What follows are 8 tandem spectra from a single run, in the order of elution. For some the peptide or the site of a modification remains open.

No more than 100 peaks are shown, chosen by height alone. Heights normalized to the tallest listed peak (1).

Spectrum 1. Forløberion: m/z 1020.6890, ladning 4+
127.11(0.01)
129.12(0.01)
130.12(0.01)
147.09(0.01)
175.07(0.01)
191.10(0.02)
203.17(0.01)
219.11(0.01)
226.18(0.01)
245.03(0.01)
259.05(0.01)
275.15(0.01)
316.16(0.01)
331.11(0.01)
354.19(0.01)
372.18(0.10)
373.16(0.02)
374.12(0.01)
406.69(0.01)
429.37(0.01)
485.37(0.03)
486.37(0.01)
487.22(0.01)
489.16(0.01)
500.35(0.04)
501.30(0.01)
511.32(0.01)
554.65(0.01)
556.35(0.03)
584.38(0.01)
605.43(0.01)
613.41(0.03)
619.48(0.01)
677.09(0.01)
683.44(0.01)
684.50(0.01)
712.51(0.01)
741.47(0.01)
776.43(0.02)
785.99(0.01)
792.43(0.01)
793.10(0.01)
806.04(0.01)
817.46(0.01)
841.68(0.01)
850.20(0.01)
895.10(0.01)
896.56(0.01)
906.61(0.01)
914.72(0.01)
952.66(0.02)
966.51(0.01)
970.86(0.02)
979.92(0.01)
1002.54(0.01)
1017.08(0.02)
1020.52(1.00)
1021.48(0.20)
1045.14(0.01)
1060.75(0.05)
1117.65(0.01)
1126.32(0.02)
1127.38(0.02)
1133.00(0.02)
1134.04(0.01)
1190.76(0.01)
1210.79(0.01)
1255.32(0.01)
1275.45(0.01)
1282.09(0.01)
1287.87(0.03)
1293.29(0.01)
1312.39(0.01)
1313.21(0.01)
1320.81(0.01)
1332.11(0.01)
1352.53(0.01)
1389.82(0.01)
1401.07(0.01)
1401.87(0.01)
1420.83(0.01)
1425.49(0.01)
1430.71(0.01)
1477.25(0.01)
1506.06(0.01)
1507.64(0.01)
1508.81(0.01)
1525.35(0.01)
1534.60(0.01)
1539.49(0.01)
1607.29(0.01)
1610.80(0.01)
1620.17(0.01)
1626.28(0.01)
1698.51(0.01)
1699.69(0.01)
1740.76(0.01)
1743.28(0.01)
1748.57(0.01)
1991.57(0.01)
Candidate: M(ox)APPPKEVEEDSEDEEMSEDEDDSSGEEEVVIPQKK at M+1 (prob. 0.90)
Fragment ions:
mz,ion
1060.75,y19++
500.35,y4+
1287.87,y34+++
613.41,y5+
1126.32,y20++
191.10,a2+
1017.08,y18++
952.66,y17++
501.30,y4+ isotope
895.10,y16++
850.20,b15++
914.72,b16++
219.11,b2+
1210.79,b21++
712.51,y6+
785.99,b14++
275.15,y2+
316.16,b3+
130.12,y1-NH3+
1312.39,y23++
129.12,y1-H2O+
147.09,y1+
1699.69,b15+

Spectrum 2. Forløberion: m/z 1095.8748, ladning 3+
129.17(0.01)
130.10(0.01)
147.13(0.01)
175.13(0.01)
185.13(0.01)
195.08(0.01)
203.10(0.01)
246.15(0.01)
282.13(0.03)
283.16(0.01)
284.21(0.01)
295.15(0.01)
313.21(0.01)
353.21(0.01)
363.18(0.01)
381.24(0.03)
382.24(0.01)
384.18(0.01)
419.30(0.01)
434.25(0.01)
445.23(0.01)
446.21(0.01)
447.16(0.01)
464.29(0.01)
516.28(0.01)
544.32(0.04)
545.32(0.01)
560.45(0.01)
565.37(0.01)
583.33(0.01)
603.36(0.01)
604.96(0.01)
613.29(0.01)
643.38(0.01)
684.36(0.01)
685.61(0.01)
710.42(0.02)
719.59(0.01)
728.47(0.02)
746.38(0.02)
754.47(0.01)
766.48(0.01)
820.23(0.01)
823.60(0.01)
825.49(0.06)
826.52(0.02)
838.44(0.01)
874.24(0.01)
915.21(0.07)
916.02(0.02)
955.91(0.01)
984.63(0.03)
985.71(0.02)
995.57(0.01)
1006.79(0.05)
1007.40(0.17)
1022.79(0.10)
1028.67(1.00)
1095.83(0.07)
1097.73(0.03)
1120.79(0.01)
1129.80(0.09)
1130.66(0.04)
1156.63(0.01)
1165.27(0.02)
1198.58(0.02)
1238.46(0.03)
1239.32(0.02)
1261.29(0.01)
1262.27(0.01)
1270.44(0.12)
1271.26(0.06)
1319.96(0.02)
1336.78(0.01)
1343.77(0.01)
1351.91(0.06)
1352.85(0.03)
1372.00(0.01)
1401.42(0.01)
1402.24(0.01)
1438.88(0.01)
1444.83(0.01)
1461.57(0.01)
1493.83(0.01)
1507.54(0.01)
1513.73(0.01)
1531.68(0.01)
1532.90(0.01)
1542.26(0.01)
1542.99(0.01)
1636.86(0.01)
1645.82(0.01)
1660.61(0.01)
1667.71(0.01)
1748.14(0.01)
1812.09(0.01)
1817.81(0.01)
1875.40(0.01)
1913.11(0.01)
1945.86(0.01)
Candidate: ERMVEPENAVTITPLRPEDDYSPREWR (prob. 0.25); else DCGASGFHVDVVVTGVVDACIFFGKDGTKNVK at M+1 (prob. 0.20)
Fragment ions for the first candidate:
mz,ion
1028.67,a9+
1007.40,y16-NH3++
1022.79,b18-H2O++
1006.79,y16-H2O++
1238.46,b11-H2O+
1239.32,b11-H2O+ isotope

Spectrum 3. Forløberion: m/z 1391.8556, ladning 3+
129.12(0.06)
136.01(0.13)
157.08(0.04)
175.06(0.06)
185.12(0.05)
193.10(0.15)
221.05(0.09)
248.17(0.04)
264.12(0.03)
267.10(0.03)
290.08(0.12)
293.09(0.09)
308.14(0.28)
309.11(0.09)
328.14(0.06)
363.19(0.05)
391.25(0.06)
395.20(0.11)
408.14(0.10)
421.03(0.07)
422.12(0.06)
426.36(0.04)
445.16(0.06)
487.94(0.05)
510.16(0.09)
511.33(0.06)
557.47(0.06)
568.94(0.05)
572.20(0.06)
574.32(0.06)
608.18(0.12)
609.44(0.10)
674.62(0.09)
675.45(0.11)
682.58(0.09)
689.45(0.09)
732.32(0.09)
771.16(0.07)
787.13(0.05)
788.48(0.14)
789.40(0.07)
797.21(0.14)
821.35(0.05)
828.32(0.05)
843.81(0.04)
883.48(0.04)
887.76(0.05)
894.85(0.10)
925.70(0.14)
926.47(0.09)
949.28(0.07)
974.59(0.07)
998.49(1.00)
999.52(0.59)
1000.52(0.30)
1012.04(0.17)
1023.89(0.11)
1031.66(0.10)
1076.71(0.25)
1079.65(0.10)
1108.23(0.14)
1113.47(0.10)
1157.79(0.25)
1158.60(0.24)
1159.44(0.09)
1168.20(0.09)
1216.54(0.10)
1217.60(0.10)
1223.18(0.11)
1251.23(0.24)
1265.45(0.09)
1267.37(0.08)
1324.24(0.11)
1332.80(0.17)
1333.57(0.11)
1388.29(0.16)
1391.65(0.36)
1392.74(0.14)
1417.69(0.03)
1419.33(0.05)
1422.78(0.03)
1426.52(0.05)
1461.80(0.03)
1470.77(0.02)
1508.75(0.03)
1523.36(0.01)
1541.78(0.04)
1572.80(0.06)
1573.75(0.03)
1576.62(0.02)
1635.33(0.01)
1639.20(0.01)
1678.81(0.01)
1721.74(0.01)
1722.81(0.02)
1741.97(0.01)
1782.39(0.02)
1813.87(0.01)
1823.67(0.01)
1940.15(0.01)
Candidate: GYSMYEDYENEQYGEYEGDEEEDMGKEDYDDFTK at M+1 (prob. 0.95)
Fragment ions:
mz,ion
308.14,b3+
1076.71,y18++
1157.79,y19++
1251.23,y21++
1012.04,y17++
1332.80,y22++
193.10,a2+
788.48,y6+
797.21,y13++
136.01,Imm-Y
290.08,b3-H2O+
608.18,y5-NH3+
395.20,y3+
609.44,y10++
1217.60,y10+
732.32,y12++
510.16,y4+
221.05,b2+
789.40,y6+ isotope
421.03,b4-H2O+
574.32,a5+
129.12,y1-H2O+
828.32,b7-H2O+
248.17,y2+
1721.74,y14+

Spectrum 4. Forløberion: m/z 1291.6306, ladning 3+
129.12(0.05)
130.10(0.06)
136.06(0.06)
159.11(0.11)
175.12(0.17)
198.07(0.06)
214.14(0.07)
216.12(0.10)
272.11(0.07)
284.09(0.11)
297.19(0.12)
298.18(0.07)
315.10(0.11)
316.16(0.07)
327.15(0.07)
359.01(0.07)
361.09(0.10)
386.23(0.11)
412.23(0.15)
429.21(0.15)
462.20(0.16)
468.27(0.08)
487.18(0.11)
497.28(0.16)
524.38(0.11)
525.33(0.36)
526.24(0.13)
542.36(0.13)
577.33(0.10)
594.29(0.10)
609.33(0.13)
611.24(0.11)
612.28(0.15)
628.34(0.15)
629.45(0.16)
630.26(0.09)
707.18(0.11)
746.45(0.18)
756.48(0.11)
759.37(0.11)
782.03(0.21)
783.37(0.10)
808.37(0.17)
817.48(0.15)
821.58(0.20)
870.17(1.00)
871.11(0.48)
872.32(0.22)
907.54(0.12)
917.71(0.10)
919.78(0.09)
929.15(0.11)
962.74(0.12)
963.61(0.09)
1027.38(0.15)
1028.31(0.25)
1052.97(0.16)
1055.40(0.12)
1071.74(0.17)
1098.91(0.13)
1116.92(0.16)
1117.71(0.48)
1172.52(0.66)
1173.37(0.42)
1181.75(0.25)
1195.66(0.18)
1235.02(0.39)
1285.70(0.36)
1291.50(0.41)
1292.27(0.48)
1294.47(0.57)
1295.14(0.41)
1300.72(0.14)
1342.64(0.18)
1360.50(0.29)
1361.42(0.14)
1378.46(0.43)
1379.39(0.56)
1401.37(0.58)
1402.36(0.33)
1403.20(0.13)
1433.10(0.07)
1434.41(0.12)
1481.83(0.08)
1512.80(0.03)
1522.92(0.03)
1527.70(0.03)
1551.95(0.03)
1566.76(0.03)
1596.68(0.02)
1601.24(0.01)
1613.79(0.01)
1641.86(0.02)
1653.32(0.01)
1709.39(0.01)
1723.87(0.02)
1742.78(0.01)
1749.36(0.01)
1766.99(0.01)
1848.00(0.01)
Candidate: QSVNISLSGCQPAPEGYSPTLQWQ(deam)QQQVAHFSTVR (prob. 0.55); else QSVNISLSGCQPAPEGYSPTLQ(deam)WQQQQVAHFSTVR (prob. 0.30)
Fragment ions for the first candidate:
mz,ion
1172.52,y10+
1294.47,y22++
1117.71,b11+
1378.46,y24++
1173.37,y10+ isotope
525.33,b5-NH3+
1028.31,y17++
1181.75,y20++
746.45,y6+
808.37,y13++
1071.74,y18++
175.12,y1+
462.20,y4+
629.45,b6+
429.21,b4+
817.48,y7+
612.28,b6-NH3+
412.23,b4-NH3+
1300.72,y11+
542.36,b5+
609.33,y5+
526.24,b5-NH3+ isotope
297.19,b3-H2O+
159.11,Imm-W
524.38,b5-H2O+
315.10,b3+
929.15,y15++
611.24,b6-H2O+
216.12,b2+
919.78,y24+++
136.06,Imm-Y
198.07,b2-H2O+
1522.92,y27++
1551.95,b16-NH3+

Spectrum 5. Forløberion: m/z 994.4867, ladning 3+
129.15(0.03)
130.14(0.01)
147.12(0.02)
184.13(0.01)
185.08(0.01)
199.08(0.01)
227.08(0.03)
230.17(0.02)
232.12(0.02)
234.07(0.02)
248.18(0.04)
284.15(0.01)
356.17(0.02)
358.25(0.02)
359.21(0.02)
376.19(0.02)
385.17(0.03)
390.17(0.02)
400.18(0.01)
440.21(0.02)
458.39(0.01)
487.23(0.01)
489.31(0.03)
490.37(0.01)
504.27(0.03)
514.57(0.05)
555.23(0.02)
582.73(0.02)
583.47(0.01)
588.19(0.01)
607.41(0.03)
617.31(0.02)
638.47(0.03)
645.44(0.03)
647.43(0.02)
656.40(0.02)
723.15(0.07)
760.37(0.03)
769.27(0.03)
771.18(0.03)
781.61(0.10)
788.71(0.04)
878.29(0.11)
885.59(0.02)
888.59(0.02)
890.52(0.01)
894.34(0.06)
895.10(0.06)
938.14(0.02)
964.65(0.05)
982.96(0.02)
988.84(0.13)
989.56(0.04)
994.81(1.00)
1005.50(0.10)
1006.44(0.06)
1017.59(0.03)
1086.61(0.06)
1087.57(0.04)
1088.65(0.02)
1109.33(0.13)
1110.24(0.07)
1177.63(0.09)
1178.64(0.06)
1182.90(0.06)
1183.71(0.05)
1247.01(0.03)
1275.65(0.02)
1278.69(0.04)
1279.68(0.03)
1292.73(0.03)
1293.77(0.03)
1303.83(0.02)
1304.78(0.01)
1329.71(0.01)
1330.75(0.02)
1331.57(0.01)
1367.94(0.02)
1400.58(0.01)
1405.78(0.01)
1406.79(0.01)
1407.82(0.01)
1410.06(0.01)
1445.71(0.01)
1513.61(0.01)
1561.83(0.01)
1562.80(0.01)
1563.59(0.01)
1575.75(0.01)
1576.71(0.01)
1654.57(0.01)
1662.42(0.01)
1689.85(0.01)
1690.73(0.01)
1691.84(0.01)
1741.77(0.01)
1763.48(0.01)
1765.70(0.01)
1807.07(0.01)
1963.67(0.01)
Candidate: FSDTRPWDPLN(deam)DMIQFEKDGVIQTK (prob. 0.85); else FSDTRPWDPLNDMIQ(deam)FEKDGVIQTK (prob. 0.05)
Fragment ions for the first candidate:
mz,ion
878.29,y22+++
1005.50,b8+
723.15,b12++
1006.44,b8+ isotope
248.18,y2+
788.71,b13++
769.27,y13++
645.44,y6+
1292.73,y11+
760.37,y7+
129.15,y1-H2O+
1293.77,y11+ isotope
1017.59,y9+
489.31,y4+
607.41,b5+
1247.01,b21++
888.59,y8+
982.96,b16++
376.19,y3+
1275.65,y11-NH3+
359.21,y3-NH3+
1367.94,b23++
147.12,y1+
1303.83,b22++
358.25,y3-H2O+
1330.75,b11+
230.17,y2-H2O+
890.52,b7+
1445.71,b12+
588.19,y5+
1331.57,b11+ isotope
490.37,y4+ isotope
1405.78,y12+
1406.79,y12+ isotope
1689.85,b14+
1690.73,b14+ isotope

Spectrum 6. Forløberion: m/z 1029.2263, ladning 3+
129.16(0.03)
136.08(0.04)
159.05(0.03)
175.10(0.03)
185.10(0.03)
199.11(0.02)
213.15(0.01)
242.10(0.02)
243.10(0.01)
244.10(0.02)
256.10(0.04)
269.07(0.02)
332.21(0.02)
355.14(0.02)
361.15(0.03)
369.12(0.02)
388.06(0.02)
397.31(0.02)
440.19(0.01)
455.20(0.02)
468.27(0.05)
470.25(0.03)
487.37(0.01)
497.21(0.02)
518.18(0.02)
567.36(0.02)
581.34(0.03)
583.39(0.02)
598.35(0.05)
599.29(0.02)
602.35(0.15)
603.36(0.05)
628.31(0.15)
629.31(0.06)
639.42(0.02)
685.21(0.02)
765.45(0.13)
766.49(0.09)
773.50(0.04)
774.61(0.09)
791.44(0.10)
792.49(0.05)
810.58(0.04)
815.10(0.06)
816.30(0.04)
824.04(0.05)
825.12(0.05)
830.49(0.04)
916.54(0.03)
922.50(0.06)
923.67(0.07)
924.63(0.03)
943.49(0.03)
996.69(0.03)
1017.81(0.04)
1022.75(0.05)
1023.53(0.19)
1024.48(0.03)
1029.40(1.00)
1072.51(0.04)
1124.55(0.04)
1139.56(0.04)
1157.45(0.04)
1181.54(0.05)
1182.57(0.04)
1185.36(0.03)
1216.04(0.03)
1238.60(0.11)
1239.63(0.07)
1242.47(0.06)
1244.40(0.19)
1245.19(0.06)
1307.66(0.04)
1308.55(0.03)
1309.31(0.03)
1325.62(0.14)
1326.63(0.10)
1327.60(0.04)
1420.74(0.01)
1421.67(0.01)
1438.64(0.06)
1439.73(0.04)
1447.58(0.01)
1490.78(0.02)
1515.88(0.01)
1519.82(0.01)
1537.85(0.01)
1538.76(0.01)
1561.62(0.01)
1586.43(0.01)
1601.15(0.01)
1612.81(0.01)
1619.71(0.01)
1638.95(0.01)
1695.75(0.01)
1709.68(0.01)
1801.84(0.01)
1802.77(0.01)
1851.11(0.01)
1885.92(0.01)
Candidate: KDLLQPEVAVALLEAQ(deam)AGTGHIIDPATSAR (prob. 0.65); else KDLLQ(deam)PEVAVALLEAQAGTGHIIDPATSAR (prob. 0.15); else KDLLQPEVAVALLEAQAGTGHIIDPATSAR at M+1 (prob. 0.10)
Fragment ions for the first candidate:
mz,ion
1023.53,p-H2O+++
1244.40,y25++
602.35,y6+
1238.60,y12+
923.67,b8+
1239.63,y12+ isotope
598.35,b5+
603.36,y6+ isotope
830.49,y8+
1072.51,b21++
175.10,y1+
943.49,y9+
1185.36,b23++
470.25,b4+
581.34,b5-NH3+
639.42,b12++
244.10,b2+
599.29,b5+ isotope
487.37,y5-H2O+
1420.74,b28++
1519.82,b14+
1695.75,y17+

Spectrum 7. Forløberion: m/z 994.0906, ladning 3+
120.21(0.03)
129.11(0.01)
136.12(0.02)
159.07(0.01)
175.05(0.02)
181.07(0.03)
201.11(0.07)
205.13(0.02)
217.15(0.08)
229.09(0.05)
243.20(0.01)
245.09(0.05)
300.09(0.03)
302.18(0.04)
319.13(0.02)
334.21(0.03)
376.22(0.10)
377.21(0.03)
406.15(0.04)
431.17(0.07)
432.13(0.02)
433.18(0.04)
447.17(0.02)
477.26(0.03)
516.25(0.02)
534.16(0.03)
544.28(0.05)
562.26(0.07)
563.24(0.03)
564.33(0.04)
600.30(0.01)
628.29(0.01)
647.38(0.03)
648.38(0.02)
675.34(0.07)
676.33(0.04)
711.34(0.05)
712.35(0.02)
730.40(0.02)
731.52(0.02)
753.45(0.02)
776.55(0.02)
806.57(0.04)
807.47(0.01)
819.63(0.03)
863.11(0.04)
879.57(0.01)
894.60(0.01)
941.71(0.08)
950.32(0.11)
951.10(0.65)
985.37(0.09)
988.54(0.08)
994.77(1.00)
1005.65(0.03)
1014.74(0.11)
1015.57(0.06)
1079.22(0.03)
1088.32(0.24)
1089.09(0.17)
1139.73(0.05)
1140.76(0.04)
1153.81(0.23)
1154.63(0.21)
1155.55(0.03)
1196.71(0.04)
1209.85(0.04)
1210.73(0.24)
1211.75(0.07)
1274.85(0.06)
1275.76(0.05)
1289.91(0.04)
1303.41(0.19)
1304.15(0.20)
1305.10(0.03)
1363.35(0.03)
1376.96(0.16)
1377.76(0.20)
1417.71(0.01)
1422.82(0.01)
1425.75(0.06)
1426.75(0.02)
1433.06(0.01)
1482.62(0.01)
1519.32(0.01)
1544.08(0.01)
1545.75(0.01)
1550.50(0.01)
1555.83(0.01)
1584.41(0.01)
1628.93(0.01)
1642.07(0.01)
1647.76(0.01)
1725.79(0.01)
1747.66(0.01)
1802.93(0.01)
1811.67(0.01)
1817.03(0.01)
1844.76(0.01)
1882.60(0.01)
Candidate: MPFGELM(ox)FE(-h2o)SSSSCGWVHGVCFSASGSR (prob. 0.20); else MPFGELM(ox)FESSSS(-h2o)CGWVHGVCFSASGSR (prob. 0.15); else MPFGELM(ox)FES(-h2o)SSSCGWVHGVCFSASGSR (prob. 0.15); else MPFGELM(ox)FESS(-h2o)SSCGWVHGVCFSASGSR (prob. 0.15)
Fragment ions for the first candidate:
mz,ion
951.10,y19++
1153.81,y22++
1303.41,y25++
1376.96,y26++
376.22,b3+
217.15,b4++
988.54,p-H2O+++
675.34,b6+
201.11,a2+
562.26,b5+
1274.85,y24++
245.09,y2-NH3+
544.28,b5-H2O+
711.34,y7+
229.09,b2+
406.15,y4+
564.33,y6+
433.18,b4+
676.33,b6+ isotope
302.18,y3-NH3+
120.21,Imm-F
377.21,b3+ isotope
647.38,a6+
563.24,b5+ isotope
477.26,y5+
319.13,y3+
712.35,y7+ isotope
175.05,y1+
159.07,Imm-W

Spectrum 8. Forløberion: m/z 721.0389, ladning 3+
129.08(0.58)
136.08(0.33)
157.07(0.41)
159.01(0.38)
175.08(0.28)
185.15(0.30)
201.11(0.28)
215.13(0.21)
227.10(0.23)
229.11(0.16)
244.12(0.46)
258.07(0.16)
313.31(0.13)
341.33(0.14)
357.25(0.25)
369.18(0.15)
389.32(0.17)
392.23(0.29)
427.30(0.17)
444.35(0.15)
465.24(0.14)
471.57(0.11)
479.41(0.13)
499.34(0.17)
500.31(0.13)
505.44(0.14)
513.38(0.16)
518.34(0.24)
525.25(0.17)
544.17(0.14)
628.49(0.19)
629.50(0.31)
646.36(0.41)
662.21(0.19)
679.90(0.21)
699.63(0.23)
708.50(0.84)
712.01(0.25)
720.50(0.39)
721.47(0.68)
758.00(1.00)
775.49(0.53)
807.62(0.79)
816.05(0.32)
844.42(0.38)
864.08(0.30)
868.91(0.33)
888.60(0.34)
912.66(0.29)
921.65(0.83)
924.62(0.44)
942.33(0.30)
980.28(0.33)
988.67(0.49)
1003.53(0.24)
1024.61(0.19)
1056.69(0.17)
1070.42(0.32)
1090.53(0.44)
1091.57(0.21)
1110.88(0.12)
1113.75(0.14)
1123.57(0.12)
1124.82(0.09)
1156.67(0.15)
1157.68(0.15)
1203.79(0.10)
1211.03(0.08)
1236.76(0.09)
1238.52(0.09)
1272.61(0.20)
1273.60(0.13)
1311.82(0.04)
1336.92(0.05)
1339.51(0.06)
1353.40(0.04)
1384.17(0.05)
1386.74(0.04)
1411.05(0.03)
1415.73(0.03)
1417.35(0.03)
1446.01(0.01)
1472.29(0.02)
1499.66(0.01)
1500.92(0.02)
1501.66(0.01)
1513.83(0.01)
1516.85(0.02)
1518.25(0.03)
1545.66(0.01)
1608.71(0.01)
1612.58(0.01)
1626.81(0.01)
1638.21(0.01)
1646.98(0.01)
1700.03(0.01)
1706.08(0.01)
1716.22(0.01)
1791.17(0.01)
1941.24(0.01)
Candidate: ALQEMRDLLSDLEQEITR at M+1 (prob. 0.99)
Fragment ions:
mz,ion
758.00,b13++
775.49,y6+
988.67,y16++
1090.53,y9+
924.62,y15++
157.07,a2+ or y1-H2O+
646.36,y5+
844.42,b7+
888.60,y7+
185.15,b2+
175.08,y1+
1003.53,y8+
518.34,y4+
1091.57,y9+ isotope
1272.61,b11+
389.32,y3+
258.07,y2-H2O+
313.31,b3+
1273.60,b11+ isotope
479.41,b8++

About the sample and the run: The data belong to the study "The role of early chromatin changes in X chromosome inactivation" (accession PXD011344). The sample was obtained from Mus musculus. Recorded for this sample: strain: TX1072 female embryonic stem cell line or derived clone; material: embryonic stem cell nuclear extract; extract: anti-FLAG immunoprecipitation, on-bead digest. Proteolysis was carried out with trypsin. The mass spectrometer used was Orbitrap Fusion, with HCD as the fragmentation method. Expect fragment mass errors of up to 0.5 m/z.